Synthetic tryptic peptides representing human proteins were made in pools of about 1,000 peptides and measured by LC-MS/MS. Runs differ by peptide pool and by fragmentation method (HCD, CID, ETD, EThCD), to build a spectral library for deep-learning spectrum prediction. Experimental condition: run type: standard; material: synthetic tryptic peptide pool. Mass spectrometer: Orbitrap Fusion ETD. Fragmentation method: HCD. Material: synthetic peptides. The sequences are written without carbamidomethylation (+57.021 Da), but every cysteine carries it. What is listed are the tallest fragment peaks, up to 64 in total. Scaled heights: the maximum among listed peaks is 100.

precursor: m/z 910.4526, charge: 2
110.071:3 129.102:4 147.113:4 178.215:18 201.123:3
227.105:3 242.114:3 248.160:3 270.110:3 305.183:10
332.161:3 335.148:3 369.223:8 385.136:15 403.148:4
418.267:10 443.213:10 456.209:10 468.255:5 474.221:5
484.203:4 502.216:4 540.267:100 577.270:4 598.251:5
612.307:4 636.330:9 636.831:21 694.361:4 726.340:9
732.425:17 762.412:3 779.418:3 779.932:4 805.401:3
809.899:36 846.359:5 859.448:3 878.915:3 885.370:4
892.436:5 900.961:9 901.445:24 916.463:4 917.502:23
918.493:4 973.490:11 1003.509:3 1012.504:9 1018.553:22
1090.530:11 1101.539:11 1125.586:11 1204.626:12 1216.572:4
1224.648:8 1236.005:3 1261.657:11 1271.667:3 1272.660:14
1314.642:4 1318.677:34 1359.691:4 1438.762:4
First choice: WTDVGGWTGQGGSILGTK, probability 0.99
PTMs: none
Precursor mass error: +0.3 ppm
Backbone bonds with an ion: 10 of 17
Precursor neutral mass: 1818.891 Da
Cleavage: one end was not made by the enzyme
Stretches of unproven order: W1-V4, G9-Q10, G11-I14
Assigned peaks:
ion	m/z
y1-18	129.102
y1	147.113
y2	248.160
y3	305.183
y4	418.267
b6-18	598.251
y8	732.425
precursor-18(2+)	901.445
y10	917.502
y10 isotope	918.493
y11	1018.553
y12	1204.626
y13	1261.657
y14	1318.677